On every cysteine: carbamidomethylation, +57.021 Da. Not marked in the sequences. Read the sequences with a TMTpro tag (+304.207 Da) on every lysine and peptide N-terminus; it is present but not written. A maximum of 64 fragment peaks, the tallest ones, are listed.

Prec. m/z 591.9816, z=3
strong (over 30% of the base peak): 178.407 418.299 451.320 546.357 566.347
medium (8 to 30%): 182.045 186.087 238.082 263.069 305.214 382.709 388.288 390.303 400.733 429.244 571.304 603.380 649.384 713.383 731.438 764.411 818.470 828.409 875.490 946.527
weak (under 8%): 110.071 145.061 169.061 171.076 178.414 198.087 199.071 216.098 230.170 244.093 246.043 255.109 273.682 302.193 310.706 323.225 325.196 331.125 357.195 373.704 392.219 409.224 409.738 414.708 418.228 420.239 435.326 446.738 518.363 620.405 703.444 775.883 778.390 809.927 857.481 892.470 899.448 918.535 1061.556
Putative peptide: LQGQSGADM(ox)DK
Estimated confidence: confident
Could also be: none in contention
PTMs: oxidation on M9; Elemental formula: C61[13C]14H126N16[15N]4O26S; Calculated mass: 1772.9224 Da; Precursor error: +0.3 ppm; Matched intensity: 62%; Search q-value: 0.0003; Cleavage: one end was not made by the enzyme
What each peak is: 566.347 [y2+], 418.299 [b1+], 451.320 [y1+], 546.357 [b2+], 731.438 [b4+], 603.380 [b3+], 764.411 [y4-CH4SO+], 875.490 [b6+], 305.214 [tag ion], 649.384 [y3-CH4SO+], 828.409 [y4+], 713.383 [y3+], 818.470 [b5+], 263.069 [internal DM(ox)], 186.087 [internal QG], 946.527 [b7+], 390.303 [a1+], 382.709 [y4-CH4SO++], 703.444 [a4+], 1061.556 [b8+], 331.125 [internal SGAD], 325.196 [y3-CH4SO++], 414.708 [y4++], 357.195 [y3++], 145.061 [internal SG], 216.098 [internal QS], 918.535 [a7+], 518.363 [a2+], 198.087 [internal QS-H2O], 244.093 [internal GAD], 857.481 [b6-H2O+], 892.470 [y6-CH4SO+], 899.448 [y5+]

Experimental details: The sample analysed here came from Homo sapiens. Sample details: strain: HCT116; material: cell lysate; extract: soluble fraction after 48-58 °C heat gradient; multiplexed treatments: water control, O-acetyl-ADP-ribose, ADP-ribose, nicotinamide, NAD, AMP (1 mM each). The digesting enzyme was trypsin. Precursors were fragmented using HCD; instrument: Orbitrap Fusion Lumos.